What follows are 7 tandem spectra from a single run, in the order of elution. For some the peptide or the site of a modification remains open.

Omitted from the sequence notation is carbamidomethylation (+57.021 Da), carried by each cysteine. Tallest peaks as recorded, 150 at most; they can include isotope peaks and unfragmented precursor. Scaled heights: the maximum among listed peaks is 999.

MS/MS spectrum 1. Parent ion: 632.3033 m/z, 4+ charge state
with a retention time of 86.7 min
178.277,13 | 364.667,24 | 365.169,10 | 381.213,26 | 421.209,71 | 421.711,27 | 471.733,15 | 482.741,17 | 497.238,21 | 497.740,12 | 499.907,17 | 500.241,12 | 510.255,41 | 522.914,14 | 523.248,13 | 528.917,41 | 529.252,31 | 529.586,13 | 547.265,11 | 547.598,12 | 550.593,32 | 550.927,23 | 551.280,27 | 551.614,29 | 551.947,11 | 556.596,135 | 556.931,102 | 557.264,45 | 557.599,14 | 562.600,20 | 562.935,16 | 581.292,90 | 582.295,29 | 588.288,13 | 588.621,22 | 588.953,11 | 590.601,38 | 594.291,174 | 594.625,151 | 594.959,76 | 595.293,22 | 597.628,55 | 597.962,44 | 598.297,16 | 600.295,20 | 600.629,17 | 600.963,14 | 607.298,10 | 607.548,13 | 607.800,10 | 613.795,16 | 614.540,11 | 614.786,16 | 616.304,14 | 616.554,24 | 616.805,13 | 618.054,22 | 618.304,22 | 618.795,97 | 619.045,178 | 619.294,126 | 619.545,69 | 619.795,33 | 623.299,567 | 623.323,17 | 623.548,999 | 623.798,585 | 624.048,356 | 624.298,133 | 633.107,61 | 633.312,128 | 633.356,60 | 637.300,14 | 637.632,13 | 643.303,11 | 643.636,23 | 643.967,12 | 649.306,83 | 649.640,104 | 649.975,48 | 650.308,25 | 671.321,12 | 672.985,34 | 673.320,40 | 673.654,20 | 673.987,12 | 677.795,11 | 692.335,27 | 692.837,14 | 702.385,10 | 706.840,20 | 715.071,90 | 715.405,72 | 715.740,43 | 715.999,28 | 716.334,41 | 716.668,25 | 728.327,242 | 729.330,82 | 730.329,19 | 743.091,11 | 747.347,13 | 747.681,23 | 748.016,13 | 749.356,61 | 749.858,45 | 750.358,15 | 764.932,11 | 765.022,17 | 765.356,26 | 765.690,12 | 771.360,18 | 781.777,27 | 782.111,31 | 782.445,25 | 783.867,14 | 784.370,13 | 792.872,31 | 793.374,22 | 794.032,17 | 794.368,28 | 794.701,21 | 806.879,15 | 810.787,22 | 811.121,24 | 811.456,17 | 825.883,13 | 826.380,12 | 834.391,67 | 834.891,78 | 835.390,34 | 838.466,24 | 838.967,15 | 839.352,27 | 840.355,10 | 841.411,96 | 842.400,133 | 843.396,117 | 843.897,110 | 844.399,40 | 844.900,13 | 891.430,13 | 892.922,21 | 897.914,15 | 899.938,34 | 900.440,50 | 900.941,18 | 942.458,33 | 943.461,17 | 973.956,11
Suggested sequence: LHSQEEDFRLQNSTLM[Oxidation]AEFSK
Confidence: almost certain, 99%
Molecular formula: C108H168N30O38S
Explained intensity: 28%
Backbone bonds with an ion: 11 of 20
From protein: GRIP1-associated protein 1 (Gripap1, Q8VD04)
Position in protein: 82-102
Matched peaks: 381.213: y3, 510.255: y4, 581.292: y5, 728.327: y6, 364.667: y6^2, 841.411: y7, 421.209: y7^2, 942.458: y8, 471.733: y8^2, 839.352: b7, 692.335: b11^2, 749.356: b12^2, 499.907: b12^3, 792.872: b13^2, 528.917: b13^3, 562.600: b14^3, 899.938: b15^2, 600.295: b15^3, 649.306: b16^3, 672.985: b17^3, 715.999: b18^3, 765.022: b19^3, 794.032: b20^3, 783.867: b13-H2O^2, 834.391: b14-H2O^2, 834.891: b14-NH3^2, 891.430: b15-NH3^2, 616.304: prec-CH4SO^4, 365.169: y6^2 isotope, 421.711: y7^2 isotope, 500.241: b12^3 isotope, 529.252: b13^3 isotope, 529.586: b13^3 2nd isotope, 562.935: b14^3 isotope, 582.295: y5 isotope, 600.629: b15^3 isotope, 600.963: b15^3 2nd isotope, 616.554: prec-CH4SO^4 isotope, 616.805: prec-CH4SO^4 2nd isotope, 649.640: b16^3 isotope, 649.975: b16^3 2nd isotope, 650.308: b16^3 3rd isotope, 673.320: b17^3 isotope, 673.654: b17^3 2nd isotope, 673.987: b17^3 3rd isotope, 692.837: b11^2 isotope, 716.334: b18^3 isotope, 716.668: b18^3 2nd isotope, 729.330: y6 isotope, 730.329: y6 2nd isotope, 749.858: b12^2 isotope, 750.358: b12^2 2nd isotope, 765.356: b19^3 isotope, 765.690: b19^3 2nd isotope, 784.370: b13-H2O^2 isotope, 793.374: b13^2 isotope, 794.368: b20^3 isotope, 794.701: b20^3 2nd isotope, 835.390: b14-NH3^2 isotope, 840.355: b7 isotope, 900.440: b15^2 isotope, 900.941: b15^2 2nd isotope, 943.461: y8 isotope

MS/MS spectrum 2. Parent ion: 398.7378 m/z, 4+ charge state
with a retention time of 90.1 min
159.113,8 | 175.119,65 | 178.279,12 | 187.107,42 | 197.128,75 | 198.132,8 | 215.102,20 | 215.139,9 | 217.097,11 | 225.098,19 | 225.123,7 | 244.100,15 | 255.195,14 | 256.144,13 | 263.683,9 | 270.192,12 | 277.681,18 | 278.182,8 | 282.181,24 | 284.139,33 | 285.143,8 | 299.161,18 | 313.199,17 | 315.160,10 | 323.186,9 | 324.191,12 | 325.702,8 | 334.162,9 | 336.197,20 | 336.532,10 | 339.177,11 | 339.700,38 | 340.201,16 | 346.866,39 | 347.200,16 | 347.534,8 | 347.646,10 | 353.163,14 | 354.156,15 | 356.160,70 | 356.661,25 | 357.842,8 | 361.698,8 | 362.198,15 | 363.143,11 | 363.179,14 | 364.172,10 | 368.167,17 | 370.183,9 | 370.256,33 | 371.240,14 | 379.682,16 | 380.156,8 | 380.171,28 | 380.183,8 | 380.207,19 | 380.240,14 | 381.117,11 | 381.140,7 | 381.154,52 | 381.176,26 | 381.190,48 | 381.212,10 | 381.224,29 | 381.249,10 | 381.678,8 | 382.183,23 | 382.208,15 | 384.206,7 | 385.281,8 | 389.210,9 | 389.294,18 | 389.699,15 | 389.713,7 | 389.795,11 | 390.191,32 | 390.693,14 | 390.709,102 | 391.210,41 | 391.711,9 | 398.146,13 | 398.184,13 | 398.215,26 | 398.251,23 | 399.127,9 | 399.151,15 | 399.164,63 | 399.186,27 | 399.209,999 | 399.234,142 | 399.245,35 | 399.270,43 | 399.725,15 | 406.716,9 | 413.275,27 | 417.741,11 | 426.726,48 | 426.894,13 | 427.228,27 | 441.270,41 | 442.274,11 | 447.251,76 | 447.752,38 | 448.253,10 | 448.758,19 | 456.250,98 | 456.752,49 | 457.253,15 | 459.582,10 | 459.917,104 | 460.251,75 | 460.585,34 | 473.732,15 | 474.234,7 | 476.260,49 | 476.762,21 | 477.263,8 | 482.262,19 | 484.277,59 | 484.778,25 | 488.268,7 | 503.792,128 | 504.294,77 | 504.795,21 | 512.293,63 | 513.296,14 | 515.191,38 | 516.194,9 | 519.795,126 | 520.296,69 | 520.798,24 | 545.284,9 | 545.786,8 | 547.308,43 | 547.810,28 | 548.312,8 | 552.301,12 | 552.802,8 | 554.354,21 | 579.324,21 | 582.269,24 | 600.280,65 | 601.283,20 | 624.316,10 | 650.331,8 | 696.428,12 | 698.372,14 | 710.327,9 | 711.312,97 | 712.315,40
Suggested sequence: LVDIIAAVPPHYRK
Confidence: more likely than not, 80%
Matched peaks: 484.277: y8^2, 323.186: y8^3, 519.795: y9^2, 346.866: y9^3, 441.270: b4, 554.354: b5, 696.428: b7, 390.709: y6-NH3^2, 413.275: a4, 347.200: y9^3 isotope, 347.534: y9^3 2nd isotope, 391.210: y6-NH3^2 isotope, 391.711: y6-NH3^2 2nd isotope, 442.274: b4 isotope, 484.778: y8^2 isotope, 520.296: y9^2 isotope, 520.798: y9^2 2nd isotope

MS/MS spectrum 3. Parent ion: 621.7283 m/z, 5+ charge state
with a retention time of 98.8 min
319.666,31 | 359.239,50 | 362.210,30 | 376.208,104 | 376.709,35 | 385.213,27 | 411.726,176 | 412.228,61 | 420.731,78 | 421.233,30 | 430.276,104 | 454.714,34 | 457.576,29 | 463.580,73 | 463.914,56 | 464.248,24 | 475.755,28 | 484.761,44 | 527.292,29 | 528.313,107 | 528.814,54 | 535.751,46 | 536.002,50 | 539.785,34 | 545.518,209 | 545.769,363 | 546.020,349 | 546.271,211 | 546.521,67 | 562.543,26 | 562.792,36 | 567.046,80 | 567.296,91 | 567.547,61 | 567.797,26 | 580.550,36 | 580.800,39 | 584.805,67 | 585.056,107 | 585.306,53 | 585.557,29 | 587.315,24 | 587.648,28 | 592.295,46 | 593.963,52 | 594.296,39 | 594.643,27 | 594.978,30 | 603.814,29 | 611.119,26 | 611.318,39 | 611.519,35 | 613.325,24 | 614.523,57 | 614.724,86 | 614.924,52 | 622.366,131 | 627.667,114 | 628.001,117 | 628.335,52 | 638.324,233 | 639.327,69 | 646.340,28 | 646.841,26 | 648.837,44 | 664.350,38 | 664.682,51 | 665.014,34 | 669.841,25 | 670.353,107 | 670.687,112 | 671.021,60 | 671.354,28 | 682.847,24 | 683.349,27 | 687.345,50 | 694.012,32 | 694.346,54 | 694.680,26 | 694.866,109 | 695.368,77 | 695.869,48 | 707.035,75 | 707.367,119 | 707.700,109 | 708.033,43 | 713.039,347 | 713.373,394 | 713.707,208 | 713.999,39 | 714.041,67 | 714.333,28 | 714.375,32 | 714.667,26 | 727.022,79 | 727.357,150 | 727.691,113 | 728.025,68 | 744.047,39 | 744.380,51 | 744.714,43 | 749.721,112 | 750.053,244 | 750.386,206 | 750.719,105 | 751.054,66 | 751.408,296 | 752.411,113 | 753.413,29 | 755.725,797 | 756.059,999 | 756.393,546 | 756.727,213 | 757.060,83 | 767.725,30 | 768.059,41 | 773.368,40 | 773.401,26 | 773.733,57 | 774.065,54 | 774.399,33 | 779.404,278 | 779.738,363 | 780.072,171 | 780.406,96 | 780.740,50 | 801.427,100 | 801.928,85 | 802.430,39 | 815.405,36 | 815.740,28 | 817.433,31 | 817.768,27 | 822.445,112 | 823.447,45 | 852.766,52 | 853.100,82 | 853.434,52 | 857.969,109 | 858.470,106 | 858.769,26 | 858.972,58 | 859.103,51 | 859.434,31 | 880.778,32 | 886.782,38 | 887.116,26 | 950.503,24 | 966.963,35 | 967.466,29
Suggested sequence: ELREQLAQQQVHVEM[Oxidation]DVAKPDLTAALR
Confidence: highly likely, 90%
Molecular formula: C132H222N40O44S
Explained intensity: 53%
Backbone bonds with an ion: 11 of 26
From protein: Glial fibrillary acidic protein (Gfap, P03995)
Position in protein: 207-233
Matched peaks: 359.239: y3, 430.276: y4, 528.313: y10^2, 773.401: y14^2, 594.643: y16^3, 627.667: y17^3, 670.353: y18^3, 713.039: y19^3, 755.725: y20^3, 779.404: y21^3, 385.213: b6^2, 420.731: b7^2, 484.761: b8^2, 858.769: b22^3, 638.324: b5-H2O, 319.666: b5-H2O^2, 751.408: b6-H2O, 376.208: b6-H2O^2, 822.445: b7-H2O, 411.726: b7-H2O^2, 950.503: b8-H2O, 475.755: b8-H2O^2, 539.785: b9-H2O^2, 603.814: b10-H2O^2, 966.963: b16-H2O^2, 527.292: internal LREQ, 376.709: b6-H2O^2 isotope, 412.228: b7-H2O^2 isotope, 421.233: b7^2 isotope, 528.814: y10^2 isotope, 594.978: y16^3 isotope, 628.001: y17^3 isotope, 628.335: y17^3 2nd isotope, 639.327: b5-H2O isotope, 670.687: y18^3 isotope, 671.021: y18^3 2nd isotope, 671.354: y18^3 3rd isotope, 713.373: y19^3 isotope, 713.707: y19^3 2nd isotope, 714.041: y19^3 3rd isotope, 752.411: b6-H2O isotope, 753.413: b6-H2O 2nd isotope, 756.059: y20^3 isotope, 756.393: y20^3 2nd isotope, 756.727: y20^3 3rd isotope, 779.738: y21^3 isotope, 780.072: y21^3 2nd isotope, 780.406: y21^3 3rd isotope, 823.447: b7-H2O isotope, 859.103: b22^3 isotope, 859.434: b22^3 2nd isotope, 967.466: b16-H2O^2 isotope

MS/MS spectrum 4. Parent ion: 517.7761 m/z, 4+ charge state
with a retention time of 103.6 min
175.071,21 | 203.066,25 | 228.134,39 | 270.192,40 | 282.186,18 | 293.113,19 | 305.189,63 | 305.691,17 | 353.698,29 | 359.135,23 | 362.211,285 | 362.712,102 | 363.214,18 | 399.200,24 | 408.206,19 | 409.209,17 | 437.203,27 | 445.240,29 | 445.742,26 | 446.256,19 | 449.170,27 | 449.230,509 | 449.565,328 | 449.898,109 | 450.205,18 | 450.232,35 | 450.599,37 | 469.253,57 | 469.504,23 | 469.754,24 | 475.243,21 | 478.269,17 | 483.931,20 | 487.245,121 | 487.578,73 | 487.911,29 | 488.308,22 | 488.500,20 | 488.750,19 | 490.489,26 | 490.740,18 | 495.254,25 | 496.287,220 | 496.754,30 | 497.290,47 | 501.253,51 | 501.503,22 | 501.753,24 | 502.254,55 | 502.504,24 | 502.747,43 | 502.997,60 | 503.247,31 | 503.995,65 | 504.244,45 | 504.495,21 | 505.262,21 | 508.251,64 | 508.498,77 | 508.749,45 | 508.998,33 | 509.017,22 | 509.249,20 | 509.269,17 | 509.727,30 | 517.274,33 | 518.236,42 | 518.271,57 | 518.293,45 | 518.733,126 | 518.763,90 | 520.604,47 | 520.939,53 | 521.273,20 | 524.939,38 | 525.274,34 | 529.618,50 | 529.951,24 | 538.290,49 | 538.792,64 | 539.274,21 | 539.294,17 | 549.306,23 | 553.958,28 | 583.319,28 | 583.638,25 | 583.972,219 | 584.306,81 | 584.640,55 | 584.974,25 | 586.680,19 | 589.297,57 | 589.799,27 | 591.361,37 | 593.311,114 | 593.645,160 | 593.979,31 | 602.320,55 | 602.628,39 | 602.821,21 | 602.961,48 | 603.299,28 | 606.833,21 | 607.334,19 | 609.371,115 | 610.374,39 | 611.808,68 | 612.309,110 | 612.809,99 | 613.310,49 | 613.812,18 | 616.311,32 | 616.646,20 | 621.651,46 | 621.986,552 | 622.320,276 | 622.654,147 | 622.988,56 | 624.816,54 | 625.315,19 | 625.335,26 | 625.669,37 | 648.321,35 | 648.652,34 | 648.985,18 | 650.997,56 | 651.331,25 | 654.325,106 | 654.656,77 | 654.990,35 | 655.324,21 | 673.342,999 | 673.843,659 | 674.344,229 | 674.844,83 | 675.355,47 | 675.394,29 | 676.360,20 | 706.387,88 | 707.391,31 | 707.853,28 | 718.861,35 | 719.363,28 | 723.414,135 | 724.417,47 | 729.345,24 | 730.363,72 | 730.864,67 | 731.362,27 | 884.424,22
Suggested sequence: RLPELNPAERDDLASIMK
Confidence: almost certain, 99%
Molecular formula: C88H150N26O29S
Explained intensity: 51%
Backbone bonds with an ion: 8 of 17
From protein: Galactose-1-phosphate uridylyltransferase (Galt, Q03249)
Position in protein: 263-280
Matched peaks: 478.269: y4, 549.306: y5, 589.297: y10^2, 624.816: y11^2, 673.342: y12^2, 449.230: y12^3, 730.363: y13^2, 487.245: y13^3, 524.939: y14^3, 270.192: b2, 496.287: b4, 609.371: b5, 305.189: b5^2, 723.414: b6, 362.211: b6^2, 446.256: b8^2, 591.361: b5-H2O, 706.387: b6-NH3, 353.698: b6-NH3^2, 228.134: internal LN, 622.320: internal PELNPA, 305.691: b5^2 isotope, 362.712: b6^2 isotope, 363.214: b6^2 2nd isotope, 449.565: y12^3 isotope, 449.898: y12^3 2nd isotope, 450.232: y12^3 3rd isotope, 487.578: y13^3 isotope, 487.911: y13^3 2nd isotope, 497.290: b4 isotope, 525.274: y14^3 isotope, 589.799: y10^2 isotope, 610.374: b5 isotope, 625.315: y11^2 isotope, 673.843: y12^2 isotope, 674.344: y12^2 2nd isotope, 674.844: y12^2 3rd isotope, 707.391: b6-NH3 isotope, 724.417: b6 isotope, 730.864: y13^2 isotope, 731.362: y13^2 2nd isotope

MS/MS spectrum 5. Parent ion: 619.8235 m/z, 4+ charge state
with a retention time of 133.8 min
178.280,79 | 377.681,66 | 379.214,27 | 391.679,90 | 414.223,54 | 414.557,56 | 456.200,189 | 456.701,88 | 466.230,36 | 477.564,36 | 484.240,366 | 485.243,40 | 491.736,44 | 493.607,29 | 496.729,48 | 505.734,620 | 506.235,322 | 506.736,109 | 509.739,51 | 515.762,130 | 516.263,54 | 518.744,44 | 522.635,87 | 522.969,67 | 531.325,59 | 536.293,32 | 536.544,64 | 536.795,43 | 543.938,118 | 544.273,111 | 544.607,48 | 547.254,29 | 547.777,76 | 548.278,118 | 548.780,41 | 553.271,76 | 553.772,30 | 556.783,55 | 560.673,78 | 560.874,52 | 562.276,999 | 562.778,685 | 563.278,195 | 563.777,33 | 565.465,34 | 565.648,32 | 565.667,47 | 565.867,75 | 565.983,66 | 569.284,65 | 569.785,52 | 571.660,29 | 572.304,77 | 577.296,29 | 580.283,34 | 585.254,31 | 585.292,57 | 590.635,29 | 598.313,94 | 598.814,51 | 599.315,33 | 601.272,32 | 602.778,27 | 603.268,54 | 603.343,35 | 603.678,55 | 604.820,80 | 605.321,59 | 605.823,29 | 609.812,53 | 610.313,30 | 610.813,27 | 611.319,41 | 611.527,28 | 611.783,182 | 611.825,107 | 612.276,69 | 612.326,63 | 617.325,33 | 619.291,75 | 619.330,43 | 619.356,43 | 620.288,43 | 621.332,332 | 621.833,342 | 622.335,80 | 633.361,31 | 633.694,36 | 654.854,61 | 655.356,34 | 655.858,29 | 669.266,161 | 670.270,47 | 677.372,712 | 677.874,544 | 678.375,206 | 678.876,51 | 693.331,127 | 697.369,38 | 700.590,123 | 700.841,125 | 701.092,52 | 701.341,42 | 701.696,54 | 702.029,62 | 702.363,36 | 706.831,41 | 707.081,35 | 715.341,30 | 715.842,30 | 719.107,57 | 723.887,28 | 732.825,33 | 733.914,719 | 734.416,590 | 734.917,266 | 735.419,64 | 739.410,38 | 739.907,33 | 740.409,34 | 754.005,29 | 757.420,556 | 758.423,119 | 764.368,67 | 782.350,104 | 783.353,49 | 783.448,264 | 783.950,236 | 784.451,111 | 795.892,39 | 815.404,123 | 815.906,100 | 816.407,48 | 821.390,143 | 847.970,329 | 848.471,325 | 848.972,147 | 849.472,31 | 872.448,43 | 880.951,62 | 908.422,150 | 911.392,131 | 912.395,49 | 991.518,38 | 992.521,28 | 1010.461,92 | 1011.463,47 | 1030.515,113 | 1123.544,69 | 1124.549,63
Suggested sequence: M[Oxidation]RDSYIEVLLPLGTDPELRDK
Confidence: almost certain, 99%
Molecular formula: C108H178N28O36S
Explained intensity: 67%
Backbone bonds with an ion: 11 of 20
From protein: Acyl-coenzyme A thioesterase 9, mitochondrial (Acot9, Q9R0X4)
Position in protein: 82-102
Matched peaks: 531.325: y4, 757.420: y6, 379.214: y6^2, 872.448: y7, 1030.515: y9, 515.762: y9^2, 572.304: y10^2, 414.223: y11^3, 677.372: y12^2, 733.914: y13^2, 783.448: y14^2, 522.635: y14^3, 847.970: y15^2, 565.648: y15^3, 603.343: y16^3, 669.266: b5, 782.350: b6, 391.679: b6^2, 911.392: b7, 456.200: b7^2, 1010.461: b8, 505.734: b8^2, 1123.544: b9, 562.276: b9^2, 723.887: b12^2, 739.410: y6-H2O, 611.825: y11-H2O^2, 496.729: b8-H2O^2, 553.271: b9-H2O^2, 609.812: b10-H2O^2, 484.240: internal PLGTD, 414.557: y11^3 isotope, 456.701: b7^2 isotope, 485.243: internal PLGTD isotope, 506.235: b8^2 isotope, 506.736: b8^2 2nd isotope, 516.263: y9^2 isotope, 522.969: y14^3 isotope, 553.772: b9-H2O^2 isotope, 562.778: b9^2 isotope, 563.278: b9^2 2nd isotope, 563.777: b9^2 3rd isotope, 603.678: y16^3 isotope, 610.313: b10-H2O^2 isotope, 610.813: b10-H2O^2 2nd isotope, 612.326: y11-H2O^2 isotope, 670.270: b5 isotope, 677.874: y12^2 isotope, 678.375: y12^2 2nd isotope, 678.876: y12^2 3rd isotope, 734.416: y13^2 isotope, 734.917: y13^2 2nd isotope, 735.419: y13^2 3rd isotope, 740.409: y6-H2O isotope, 758.423: y6 isotope, 783.353: b6 isotope, 783.950: y14^2 isotope, 784.451: y14^2 2nd isotope, 848.471: y15^2 isotope, 848.972: y15^2 2nd isotope, 849.472: y15^2 3rd isotope, 912.395: b7 isotope, 1011.463: b8 isotope, 1124.549: b9 isotope

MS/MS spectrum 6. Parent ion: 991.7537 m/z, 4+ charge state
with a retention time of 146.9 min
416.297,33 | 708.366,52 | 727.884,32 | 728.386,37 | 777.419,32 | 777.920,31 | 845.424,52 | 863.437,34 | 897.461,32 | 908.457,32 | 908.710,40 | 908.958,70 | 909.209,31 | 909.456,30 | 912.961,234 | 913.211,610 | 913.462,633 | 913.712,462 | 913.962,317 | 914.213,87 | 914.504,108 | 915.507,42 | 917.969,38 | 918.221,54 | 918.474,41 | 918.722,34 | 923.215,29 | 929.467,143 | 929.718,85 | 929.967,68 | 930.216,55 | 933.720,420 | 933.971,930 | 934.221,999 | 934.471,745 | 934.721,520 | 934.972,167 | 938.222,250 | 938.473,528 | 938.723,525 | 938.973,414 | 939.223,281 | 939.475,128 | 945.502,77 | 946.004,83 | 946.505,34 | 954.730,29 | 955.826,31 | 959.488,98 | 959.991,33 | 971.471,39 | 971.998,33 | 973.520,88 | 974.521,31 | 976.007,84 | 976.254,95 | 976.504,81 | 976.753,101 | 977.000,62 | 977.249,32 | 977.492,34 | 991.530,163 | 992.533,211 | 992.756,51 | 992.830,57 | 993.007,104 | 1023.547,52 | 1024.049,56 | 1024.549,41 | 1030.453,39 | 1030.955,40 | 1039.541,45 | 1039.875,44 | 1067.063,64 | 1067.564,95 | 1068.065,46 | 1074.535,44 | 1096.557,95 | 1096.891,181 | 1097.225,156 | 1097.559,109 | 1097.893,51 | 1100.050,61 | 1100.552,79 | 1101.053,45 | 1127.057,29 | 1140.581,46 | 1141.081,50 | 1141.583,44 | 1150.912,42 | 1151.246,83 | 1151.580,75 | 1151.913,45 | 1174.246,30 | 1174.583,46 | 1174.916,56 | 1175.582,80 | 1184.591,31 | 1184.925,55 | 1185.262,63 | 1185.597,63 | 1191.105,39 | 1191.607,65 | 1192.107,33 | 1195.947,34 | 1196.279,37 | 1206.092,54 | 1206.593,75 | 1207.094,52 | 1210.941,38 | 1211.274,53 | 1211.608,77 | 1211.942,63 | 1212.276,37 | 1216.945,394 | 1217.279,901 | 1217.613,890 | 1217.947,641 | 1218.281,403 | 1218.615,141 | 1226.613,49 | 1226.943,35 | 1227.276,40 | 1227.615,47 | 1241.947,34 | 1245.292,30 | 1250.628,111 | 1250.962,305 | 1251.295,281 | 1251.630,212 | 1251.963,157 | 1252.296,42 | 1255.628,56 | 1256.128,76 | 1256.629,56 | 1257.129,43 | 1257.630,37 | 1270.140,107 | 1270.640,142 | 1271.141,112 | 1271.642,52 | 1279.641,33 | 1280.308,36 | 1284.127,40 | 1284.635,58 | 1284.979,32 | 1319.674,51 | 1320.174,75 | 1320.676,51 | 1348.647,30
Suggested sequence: LTTPTYGDLNHLVSATM[Oxidation]SGVTTCLRFPGQLNADLRK
Confidence: highly likely, 90%
Molecular formula: C171H279N49O55S2
Explained intensity: 50%
Backbone bonds with an ion: 14 of 35
Matched peaks: 416.297: y3, 945.502: y16^2, 1023.547: y18^2, 1067.063: y19^2, 1140.581: y20^2, 1191.105: y21^2, 1226.613: y22^2, 1270.140: y23^2, 1319.674: y24^2, 1096.557: y30^3, 1150.912: y31^3, 1184.591: y32^3, 1216.945: y33^3, 912.961: y33^4, 1250.628: y34^3, 938.222: y34^4, 913.211: y33^4 isotope, 913.462: y33^4 2nd isotope, 913.712: y33^4 3rd isotope, 938.473: y34^4 isotope, 938.723: y34^4 2nd isotope, 938.973: y34^4 3rd isotope, 946.004: y16^2 isotope, 946.505: y16^2 2nd isotope, 1024.049: y18^2 isotope, 1024.549: y18^2 2nd isotope, 1067.564: y19^2 isotope, 1068.065: y19^2 2nd isotope, 1096.891: y30^3 isotope, 1097.225: y30^3 2nd isotope, 1097.559: y30^3 3rd isotope, 1141.081: y20^2 isotope, 1141.583: y20^2 2nd isotope, 1151.246: y31^3 isotope, 1151.580: y31^3 2nd isotope, 1151.913: y31^3 3rd isotope, 1184.925: y32^3 isotope, 1185.262: y32^3 2nd isotope, 1185.597: y32^3 3rd isotope, 1191.607: y21^2 isotope, 1192.107: y21^2 2nd isotope, 1217.279: y33^3 isotope, 1217.613: y33^3 2nd isotope, 1217.947: y33^3 3rd isotope, 1250.962: y34^3 isotope, 1251.295: y34^3 2nd isotope, 1251.630: y34^3 3rd isotope, 1270.640: y23^2 isotope, 1271.141: y23^2 2nd isotope, 1271.642: y23^2 3rd isotope, 1320.174: y24^2 isotope, 1320.676: y24^2 2nd isotope

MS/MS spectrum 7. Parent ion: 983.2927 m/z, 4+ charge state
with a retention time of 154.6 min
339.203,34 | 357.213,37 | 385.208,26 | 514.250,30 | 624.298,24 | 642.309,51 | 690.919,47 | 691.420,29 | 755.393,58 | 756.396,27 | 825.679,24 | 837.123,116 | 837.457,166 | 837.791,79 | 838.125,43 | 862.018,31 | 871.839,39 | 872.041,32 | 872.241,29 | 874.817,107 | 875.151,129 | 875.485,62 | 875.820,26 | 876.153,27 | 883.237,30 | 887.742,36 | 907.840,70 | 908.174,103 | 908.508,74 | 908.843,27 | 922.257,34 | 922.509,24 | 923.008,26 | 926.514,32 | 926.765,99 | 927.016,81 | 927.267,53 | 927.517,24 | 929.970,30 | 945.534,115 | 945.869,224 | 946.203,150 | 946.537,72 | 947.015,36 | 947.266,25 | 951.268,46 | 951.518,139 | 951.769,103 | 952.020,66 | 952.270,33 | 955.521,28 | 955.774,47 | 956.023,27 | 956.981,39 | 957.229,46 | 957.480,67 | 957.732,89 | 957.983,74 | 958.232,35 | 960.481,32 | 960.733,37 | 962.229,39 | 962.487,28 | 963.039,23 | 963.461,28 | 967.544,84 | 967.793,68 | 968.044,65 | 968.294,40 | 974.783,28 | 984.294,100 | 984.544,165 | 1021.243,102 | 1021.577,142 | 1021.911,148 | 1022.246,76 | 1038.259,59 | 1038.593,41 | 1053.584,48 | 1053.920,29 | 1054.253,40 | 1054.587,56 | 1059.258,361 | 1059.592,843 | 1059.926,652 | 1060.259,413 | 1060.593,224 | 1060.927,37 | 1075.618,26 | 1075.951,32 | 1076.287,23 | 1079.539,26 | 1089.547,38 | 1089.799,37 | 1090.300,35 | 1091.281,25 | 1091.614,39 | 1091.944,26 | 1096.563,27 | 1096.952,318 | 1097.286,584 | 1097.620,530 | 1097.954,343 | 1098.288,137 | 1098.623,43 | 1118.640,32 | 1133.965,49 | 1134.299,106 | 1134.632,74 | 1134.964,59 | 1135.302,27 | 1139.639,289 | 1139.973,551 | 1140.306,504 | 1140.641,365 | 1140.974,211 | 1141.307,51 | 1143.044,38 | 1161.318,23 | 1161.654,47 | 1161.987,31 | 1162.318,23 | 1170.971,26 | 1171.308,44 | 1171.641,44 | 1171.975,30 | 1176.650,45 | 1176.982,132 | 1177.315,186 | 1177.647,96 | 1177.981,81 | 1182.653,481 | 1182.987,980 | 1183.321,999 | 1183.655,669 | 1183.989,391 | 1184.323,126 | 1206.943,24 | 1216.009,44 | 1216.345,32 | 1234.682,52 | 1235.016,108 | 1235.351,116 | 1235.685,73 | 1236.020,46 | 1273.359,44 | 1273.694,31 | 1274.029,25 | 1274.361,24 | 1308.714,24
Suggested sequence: IDGVEQLNNILVIGM[Oxidation]TNRPDLIDEALLRPGRLEVK
Confidence: highly likely, 90%
Molecular formula: C171H293N49O54S
Explained intensity: 68%
Backbone bonds with an ion: 11 of 34
From protein: Vesicle-fusing ATPase (Nsf, P46460)
Position in protein: 358-392
Matched peaks: 690.919: y12^2, 837.123: y22^3, 874.817: y23^3, 907.840: y24^3, 945.534: y25^3, 1021.243: y27^3, 1059.258: y28^3, 1096.952: y29^3, 1139.639: y30^3, 1182.653: y31^3, 1234.682: y33^3, 385.208: b4, 514.250: b5, 642.309: b6, 755.393: b7, 1096.563: b10, 1308.714: b12, 357.213: y3-H2O, 624.298: b6-H2O, 1079.539: b10-NH3, 691.420: y12^2 isotope, 756.396: b7 isotope, 837.457: y22^3 isotope, 837.791: y22^3 2nd isotope, 838.125: y22^3 3rd isotope, 875.151: y23^3 isotope, 875.485: y23^3 2nd isotope, 875.820: y23^3 3rd isotope, 908.174: y24^3 isotope, 908.508: y24^3 2nd isotope, 908.843: y24^3 3rd isotope, 945.869: y25^3 isotope, 946.203: y25^3 2nd isotope, 946.537: y25^3 3rd isotope, 1021.577: y27^3 isotope, 1021.911: y27^3 2nd isotope, 1022.246: y27^3 3rd isotope, 1059.592: y28^3 isotope, 1059.926: y28^3 2nd isotope, 1060.259: y28^3 3rd isotope, 1097.286: y29^3 isotope, 1097.620: y29^3 2nd isotope, 1097.954: y29^3 3rd isotope, 1139.973: y30^3 isotope, 1140.306: y30^3 2nd isotope, 1140.641: y30^3 3rd isotope, 1182.987: y31^3 isotope, 1183.321: y31^3 2nd isotope, 1183.655: y31^3 3rd isotope, 1235.016: y33^3 isotope, 1235.351: y33^3 2nd isotope, 1235.685: y33^3 3rd isotope

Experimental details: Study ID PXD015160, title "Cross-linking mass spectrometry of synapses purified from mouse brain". This one is from Mus musculus. Synaptosomes cross-linked with 1 mM DSSO, urea denaturation, DTT/iodoacetamide, Lys-C and trypsin digestion, C18 desalting, SCX fractionation; C18 reversed-phase LC, Orbitrap Fusion CID-MS2-MS3-ETD-MS2. Conditions of this sample: material: hippocampal synaptosomes; treatment: DSSO cross-linking. Digest: trypsin. The instrument was LTQ Orbitrap, and the fragmentation method was CID.